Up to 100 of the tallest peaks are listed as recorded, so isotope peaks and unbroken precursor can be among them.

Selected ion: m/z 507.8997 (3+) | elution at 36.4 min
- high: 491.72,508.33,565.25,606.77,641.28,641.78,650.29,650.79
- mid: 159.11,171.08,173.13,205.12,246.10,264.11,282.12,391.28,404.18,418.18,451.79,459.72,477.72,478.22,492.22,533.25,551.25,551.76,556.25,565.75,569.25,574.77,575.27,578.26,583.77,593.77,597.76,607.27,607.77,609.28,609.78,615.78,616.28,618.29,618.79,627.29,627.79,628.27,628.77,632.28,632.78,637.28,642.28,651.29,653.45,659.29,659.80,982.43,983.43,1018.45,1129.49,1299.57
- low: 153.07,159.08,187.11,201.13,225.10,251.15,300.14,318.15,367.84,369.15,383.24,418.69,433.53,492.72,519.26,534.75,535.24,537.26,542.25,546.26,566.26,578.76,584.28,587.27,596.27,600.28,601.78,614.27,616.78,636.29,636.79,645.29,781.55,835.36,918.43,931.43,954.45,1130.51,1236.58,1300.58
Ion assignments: 205.12 y2, 282.12 b3, 369.15 b4, 835.36 b7, 418.18 b7++, 982.43 b8, 491.72 b8++, 1129.49 b9, 565.25 b9++, 615.78 b10++, 659.29 b11++, 187.11 y2-H2O, 264.11 b3-H2O, 918.43 b8-CH4SO, 556.25 b9-H2O++, 606.77 b10-H2O++, 1299.57 b11-H2O, 650.29 b11-H2O++, 225.10 int SH, 418.69 b7++ isotope, 492.22 b8++ isotope, 492.72 b8++ 2nd isotope, 565.75 b9++ isotope, 566.26 b9++ 2nd isotope, 607.27 b10-H2O++ isotope, 607.77 b10-H2O++ 2nd isotope, 616.28 b10++ isotope, 616.78 b10++ 2nd isotope, 650.79 b11-H2O++ isotope, 651.29 b11-H2O++ 2nd isotope, 659.80 b11++ isotope, 983.43 b8 isotope, 1130.51 b9 isotope
Proposed sequence: GSHSM(ox)RYFFTSVS
Estimated confidence: 0.99
Other contenders: -
Formula: C67H96N18O21S
Backbone bonds with an ion: 7 of 12
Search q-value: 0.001
Neutral mass: 1520.677 Da

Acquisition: The biological source of the sample is Homo sapiens. The study asks how aberrant SUMOylation shapes the HLA class-I immunopeptidome of lymphoma and other cancer cells. A panel of lymphoma cell lines was profiled by HLA-I ligandomics, and selected lines were treated with the SUMOylation inhibitor subasumstat (TAK-981), IFN-gamma or both. This deposit holds a single HLA class-I ligand run from one untreated panel cell line. The sample: strain: Karpas-1106P; material: cells (cell line); health: primary mediastinal large B-cell lymphoma; extract: HLA class-I bound peptides (W6/32 immunopurification). Data were acquired on peptides that had not been treated with a protease. MS instrument: Q Exactive | fragmentation: HCD.